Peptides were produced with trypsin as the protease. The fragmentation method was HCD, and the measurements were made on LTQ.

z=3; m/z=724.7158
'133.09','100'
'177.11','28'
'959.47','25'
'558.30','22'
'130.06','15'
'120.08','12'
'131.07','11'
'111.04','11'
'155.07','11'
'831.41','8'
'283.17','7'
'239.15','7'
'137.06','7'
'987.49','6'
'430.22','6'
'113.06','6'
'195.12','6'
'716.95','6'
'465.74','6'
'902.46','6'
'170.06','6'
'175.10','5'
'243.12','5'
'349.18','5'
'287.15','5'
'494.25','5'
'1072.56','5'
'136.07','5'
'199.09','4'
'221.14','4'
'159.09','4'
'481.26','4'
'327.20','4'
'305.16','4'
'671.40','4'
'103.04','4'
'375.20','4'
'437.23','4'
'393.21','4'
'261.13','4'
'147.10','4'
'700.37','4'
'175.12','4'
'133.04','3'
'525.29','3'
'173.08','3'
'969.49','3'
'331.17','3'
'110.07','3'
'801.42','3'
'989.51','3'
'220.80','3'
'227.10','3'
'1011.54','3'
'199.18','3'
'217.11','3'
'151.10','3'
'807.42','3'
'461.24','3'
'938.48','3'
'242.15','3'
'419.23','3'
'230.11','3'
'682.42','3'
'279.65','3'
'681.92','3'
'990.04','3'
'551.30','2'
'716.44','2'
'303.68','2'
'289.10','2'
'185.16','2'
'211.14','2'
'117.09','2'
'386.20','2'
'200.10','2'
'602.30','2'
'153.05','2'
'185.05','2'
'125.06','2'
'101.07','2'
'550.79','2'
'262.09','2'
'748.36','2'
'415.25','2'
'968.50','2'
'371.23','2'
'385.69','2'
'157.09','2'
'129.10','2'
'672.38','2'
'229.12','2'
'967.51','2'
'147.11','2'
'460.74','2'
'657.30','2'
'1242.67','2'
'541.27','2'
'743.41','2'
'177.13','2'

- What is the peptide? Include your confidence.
  C(+57.02)TGVALSVAAGLLGAC(+57.02)LPGTGAR
How sure: very strong

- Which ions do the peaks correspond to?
  175.12 y1 +R, 461.24 y5, 558.30 y6 +P, 279.65 y6^2, 831.41 y8 +C(+57.02)L, 902.46 y9 +A, 959.47 y10 +G, 1072.56 y11 +L, 1242.67 y13 +GL, 262.09 b2 +C(+57.02)T, 602.30 b6, 987.49 b11, 541.27 y6-17, 969.49 b11-18, 133.04 a1

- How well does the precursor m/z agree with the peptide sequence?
  m/z (calc) = 724.7136; error = +3.0 ppm.

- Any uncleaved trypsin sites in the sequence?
  Missed cleavages: none.

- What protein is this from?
  Protein transport protein SEC23 E (SEC23E, Q9LUG1), residues 266 to 288 (not unique: other genes encoding it, 6).

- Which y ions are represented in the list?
  y1, y5, y6, y8, y9, y10, y11 and y13.